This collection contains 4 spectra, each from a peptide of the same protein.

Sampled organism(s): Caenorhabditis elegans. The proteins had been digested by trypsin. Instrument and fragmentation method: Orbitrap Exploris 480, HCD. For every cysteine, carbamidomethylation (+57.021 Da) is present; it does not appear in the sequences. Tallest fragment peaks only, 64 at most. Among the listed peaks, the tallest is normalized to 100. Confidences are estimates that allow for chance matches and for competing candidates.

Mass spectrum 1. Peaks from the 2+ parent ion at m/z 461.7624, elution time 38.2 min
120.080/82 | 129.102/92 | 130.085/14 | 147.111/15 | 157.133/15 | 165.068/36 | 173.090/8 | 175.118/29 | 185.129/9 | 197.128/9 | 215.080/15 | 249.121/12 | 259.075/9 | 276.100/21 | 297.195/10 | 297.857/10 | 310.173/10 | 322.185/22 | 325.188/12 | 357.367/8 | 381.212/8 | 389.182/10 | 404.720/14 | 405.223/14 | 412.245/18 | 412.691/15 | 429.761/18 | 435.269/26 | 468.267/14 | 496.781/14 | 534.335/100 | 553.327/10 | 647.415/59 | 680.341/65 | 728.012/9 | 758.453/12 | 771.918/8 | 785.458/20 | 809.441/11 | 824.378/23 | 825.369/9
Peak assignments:
| m/z | ion |
|---|---|
| 120.08 | imm F |
| 175.12 | y1 |
| 259.08 | b2-NH3 |
| 276.10 | b2 |
| 322.19 | y2 |
| 389.18 | b3 |
| 429.76 | precursor-CH4SO++ |
| 435.27 | y3 |
| 534.34 | y4 |
| 647.42 | y5 |
| 758.45 | y6-NH3 |
Ranked matches:
1) M(ox)QIVIFR - secure

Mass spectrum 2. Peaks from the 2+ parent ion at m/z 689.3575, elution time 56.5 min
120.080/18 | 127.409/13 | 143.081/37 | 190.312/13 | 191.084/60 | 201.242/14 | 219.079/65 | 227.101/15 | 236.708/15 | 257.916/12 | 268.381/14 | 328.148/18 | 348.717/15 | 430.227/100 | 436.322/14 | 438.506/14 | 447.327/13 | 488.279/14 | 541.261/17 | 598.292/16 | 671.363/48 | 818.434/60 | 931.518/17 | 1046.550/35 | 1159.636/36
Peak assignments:
| m/z | ion |
|---|---|
| 120.08 | imm F |
| 191.08 | a2 |
| 219.08 | b2 |
| 430.23 | y4 |
| 541.26 | y5-NH3 |
| 671.36 | y6 |
| 818.43 | y7 |
| 931.52 | y8 |
| 1046.55 | y9 |
| 1159.64 | y10 |
Ranked matches:
1) SMIDLFLQPGEK - secure

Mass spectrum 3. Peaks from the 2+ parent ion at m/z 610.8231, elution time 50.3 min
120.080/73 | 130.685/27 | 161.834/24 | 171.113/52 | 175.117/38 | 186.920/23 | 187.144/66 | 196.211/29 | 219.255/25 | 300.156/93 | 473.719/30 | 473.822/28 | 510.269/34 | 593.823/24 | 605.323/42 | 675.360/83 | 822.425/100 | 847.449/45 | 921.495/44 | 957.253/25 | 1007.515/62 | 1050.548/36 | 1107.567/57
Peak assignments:
| m/z | ion |
|---|---|
| 120.08 | imm F |
| 171.11 | b2 |
| 175.12 | y1 |
| 300.16 | b3 |
| 675.36 | y5 |
| 822.43 | y6 |
| 921.50 | y7 |
| 1050.55 | y8 |
| 1107.57 | y9 |
Ranked matches:
1) LGEVFQQLMR - probable

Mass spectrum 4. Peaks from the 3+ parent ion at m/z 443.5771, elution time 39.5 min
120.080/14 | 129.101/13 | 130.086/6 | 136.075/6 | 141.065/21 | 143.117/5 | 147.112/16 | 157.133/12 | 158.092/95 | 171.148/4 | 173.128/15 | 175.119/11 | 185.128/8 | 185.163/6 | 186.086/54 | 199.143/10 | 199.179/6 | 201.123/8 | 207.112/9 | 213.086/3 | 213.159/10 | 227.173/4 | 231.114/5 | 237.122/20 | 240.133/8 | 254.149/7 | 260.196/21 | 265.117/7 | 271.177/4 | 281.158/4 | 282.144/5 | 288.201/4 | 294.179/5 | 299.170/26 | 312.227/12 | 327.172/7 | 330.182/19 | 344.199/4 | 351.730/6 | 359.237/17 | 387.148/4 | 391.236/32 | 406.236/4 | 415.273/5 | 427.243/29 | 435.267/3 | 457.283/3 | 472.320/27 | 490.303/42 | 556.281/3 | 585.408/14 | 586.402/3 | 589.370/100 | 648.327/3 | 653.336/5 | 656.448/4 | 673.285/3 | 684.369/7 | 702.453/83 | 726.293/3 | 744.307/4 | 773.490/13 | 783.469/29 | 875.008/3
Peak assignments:
| m/z | ion |
|---|---|
| 158.09 | y1-NH3 |
| 175.12 | y1 |
| 271.18 | y2-NH3 |
| 288.20 | y2 |
| 359.24 | y3 |
| 472.32 | y4 |
| 585.41 | y5 |
| 656.45 | y6 |
| 673.29 | b7 |
| 726.29 | b8-H2O |
| 744.31 | b8 |
Ranked matches:
1) QSPSSDAALIALR - secure

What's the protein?
Nuclear Pore complex Protein (npp-3, Q21436).